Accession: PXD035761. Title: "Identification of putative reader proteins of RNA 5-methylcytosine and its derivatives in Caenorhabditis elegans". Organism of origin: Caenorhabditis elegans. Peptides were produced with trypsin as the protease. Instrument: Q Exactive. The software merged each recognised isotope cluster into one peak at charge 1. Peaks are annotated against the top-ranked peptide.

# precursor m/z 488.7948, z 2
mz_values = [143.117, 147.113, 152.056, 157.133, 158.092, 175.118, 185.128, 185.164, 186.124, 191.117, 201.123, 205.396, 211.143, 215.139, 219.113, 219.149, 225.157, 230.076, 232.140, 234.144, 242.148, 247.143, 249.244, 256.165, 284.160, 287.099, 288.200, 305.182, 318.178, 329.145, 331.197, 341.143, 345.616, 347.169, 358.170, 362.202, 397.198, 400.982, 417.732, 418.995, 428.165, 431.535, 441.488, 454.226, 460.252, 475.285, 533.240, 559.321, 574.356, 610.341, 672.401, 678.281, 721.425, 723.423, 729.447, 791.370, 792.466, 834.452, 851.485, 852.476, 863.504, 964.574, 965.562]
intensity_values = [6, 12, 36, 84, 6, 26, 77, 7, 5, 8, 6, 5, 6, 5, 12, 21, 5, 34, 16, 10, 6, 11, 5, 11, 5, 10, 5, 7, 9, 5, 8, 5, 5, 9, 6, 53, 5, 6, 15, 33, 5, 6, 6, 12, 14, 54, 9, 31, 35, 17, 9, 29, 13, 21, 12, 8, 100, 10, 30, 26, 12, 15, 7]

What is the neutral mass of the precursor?
Multiplying (m/z − 1.00728) by 2 gives a neutral mass of 975.575 Da.

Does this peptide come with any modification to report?
None.

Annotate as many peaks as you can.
{"y1 +K": 147.113, "y2 +S": 234.144, "y3 +A": 305.182, "y4 +G": 362.202, "y5 +L": 475.285, "y6 +V": 574.356, "y7 +F": 721.425, "y8 +A": 792.466, "y9 +A": 863.504, "b2 +LA": 185.128, "b3 +A": 256.165, "b7": 672.401, "a2": 157.133, "internal AF-CO": 191.117, "internal AF": 219.113, "internal FV-CO": 219.149, "internal LGA": 242.148, "internal FV": 247.143}

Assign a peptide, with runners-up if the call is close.
LAAFVLGASK (99%)

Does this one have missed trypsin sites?
None.

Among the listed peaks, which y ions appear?
y1, y2, y3, y4, y5, y6, y7, y8 and y9.